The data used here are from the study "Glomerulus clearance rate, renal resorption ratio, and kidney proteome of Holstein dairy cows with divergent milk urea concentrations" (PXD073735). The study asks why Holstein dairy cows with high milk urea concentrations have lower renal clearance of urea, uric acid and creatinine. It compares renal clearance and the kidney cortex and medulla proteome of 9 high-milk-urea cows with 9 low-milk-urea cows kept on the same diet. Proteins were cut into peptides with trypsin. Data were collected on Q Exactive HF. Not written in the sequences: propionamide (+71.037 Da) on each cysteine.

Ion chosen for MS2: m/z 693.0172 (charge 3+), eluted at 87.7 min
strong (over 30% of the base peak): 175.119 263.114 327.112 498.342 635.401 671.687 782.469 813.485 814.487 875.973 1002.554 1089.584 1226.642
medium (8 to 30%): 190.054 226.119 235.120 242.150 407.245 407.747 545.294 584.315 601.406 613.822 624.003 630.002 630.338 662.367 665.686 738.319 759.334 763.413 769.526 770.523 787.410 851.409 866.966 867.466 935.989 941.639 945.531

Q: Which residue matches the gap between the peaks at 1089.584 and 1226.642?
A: Peak-to-peak difference 137.058; matches histidine (H), residue mass 137.059.

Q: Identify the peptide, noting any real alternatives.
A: (+42.01)-M(+15.99)HPQSVLHSGYFHPLLR (0.99)

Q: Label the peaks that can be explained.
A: 875.973 y15^2; 498.342 y4; 1089.584 y9; 1002.554 y8; 671.687 precursor-64^3; 327.112 b2; 175.119 y1; 263.114 b2-64; 635.401 y5; 782.469 y6; 1226.642 y10; 851.409 b7; 787.410 b7-64; 630.338 y16^3 isotope; 867.466 y15-17^2; 190.054 b1; 235.120 internal HP; 613.822 y10^2; 945.531 y7; 866.966 y15-18^2; 630.002 y16^3; 763.413 y13^2; 584.315 y15^3; 545.294 y9^2; 662.367 internal PQSVLH; 935.989 y16-17^2; 226.119 internal PQ; 738.319 b6